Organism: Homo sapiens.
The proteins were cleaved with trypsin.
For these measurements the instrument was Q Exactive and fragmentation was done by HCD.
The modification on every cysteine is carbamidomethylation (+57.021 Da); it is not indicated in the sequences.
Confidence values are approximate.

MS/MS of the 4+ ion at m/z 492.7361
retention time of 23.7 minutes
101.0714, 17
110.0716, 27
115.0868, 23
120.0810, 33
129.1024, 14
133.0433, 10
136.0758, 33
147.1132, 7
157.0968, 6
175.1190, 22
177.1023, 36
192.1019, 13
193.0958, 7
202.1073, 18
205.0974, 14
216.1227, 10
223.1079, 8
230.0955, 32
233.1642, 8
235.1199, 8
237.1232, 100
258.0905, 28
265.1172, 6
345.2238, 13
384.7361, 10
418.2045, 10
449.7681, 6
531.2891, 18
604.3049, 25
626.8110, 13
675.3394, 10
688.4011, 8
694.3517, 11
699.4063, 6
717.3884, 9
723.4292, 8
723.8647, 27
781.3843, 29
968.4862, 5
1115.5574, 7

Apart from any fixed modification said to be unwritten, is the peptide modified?
No, nothing to report.

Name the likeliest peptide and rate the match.
TYPCPPHFNHLGSDVAR
How sure: confident
Next best: none close

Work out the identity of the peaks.
237.1232 = a2+, 136.0758 = Y immonium, 120.0810 = F immonium, 230.0955 = int. PC-CO, 258.0905 = int. PC, 110.0716 = H immonium, 723.8647 = y13++, 604.3049 = y6+, 175.1190 = y1+, 626.8110 = y11++, 345.2238 = y3+, 675.3394 = y12++, 133.0433 = C(cam) immonium, 418.2045 = y11+++, 717.3884 = y7+, 235.1199 = int. PH, 1115.5574 = y10+, 265.1172 = b2+, 968.4862 = y9+

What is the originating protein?
DNA-directed RNA polymerase, mitochondrial (POLRMT, O00411), residues 806 to 822.

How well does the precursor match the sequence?
Taking 492.7350 as the calculated m/z, the error equals +2.3 ppm.

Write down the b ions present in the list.
b2.